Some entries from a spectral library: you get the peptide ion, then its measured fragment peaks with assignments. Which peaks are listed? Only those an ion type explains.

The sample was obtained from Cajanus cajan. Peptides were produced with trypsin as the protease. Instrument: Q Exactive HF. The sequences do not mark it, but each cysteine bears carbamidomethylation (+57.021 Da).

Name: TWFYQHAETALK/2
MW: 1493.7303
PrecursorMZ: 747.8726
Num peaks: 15
130.087 16 y1-NH3
136.076 48 imm. Y
147.113 42 y1
159.092 9 imm. W
260.139 78 a2
260.197 7 y2
288.134 100 b2
432.283 8 y4
435.203 16 b3
561.325 9 y5
632.364 26 y6
769.422 32 y7
880.455 8 y8-NH3
1060.544 45 y9
1207.614 36 y10
P(correct): 99%